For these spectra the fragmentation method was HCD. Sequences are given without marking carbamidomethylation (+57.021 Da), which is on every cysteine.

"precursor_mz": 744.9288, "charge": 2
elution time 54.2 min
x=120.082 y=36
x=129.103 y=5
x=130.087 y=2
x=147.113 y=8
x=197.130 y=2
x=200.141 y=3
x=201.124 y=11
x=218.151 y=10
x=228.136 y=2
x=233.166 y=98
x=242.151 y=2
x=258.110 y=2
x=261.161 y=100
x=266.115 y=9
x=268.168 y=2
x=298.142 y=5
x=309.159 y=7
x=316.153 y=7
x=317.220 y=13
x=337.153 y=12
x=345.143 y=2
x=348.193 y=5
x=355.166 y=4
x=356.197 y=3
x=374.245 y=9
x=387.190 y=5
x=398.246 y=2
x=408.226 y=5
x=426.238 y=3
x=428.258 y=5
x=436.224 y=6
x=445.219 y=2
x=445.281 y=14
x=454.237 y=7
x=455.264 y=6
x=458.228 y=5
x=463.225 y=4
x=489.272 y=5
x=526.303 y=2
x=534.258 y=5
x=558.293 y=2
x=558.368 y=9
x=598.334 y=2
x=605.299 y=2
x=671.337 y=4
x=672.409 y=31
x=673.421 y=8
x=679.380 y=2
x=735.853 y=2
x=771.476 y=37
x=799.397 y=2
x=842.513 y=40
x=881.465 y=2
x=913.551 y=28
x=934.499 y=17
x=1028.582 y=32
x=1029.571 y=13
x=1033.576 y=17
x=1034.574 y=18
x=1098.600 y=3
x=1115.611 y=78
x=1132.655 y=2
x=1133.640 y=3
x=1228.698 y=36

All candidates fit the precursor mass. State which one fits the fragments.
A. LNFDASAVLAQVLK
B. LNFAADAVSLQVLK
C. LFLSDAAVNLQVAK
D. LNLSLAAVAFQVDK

Answer: C (LFLSDAAVNLQVAK). Matched b and y ion counts: 3 for A, 2 for B, 14 for C and 4 for D.

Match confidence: confident, 99%
Assigned peaks:
147.113,y1+
218.151,y2+
317.220,y3+
445.281,y4+
558.368,y5+
672.409,y6+
771.476,y7+
842.513,y8+
913.551,y9+
1028.582,y10+
1115.611,y11+
1228.698,y12+
261.161,b2+
374.245,b3+
129.103,y1-H2O+
130.087,y1-NH3+
200.141,y2-H2O+
201.124,y2-NH3+
679.380,y13-H2O++
558.293,b5-H2O+
233.166,a2+
228.136,int(NL)
242.151,int(LQ)
258.110,int(DAA)
298.142,int(LSD-H2O)
316.153,int(LSD)
345.143,int(SDAA)
348.193,int(FLS)
356.197,int(NLQ)
387.190,int(LSDA)
455.264,int(VNLQ)
120.082,imm(F)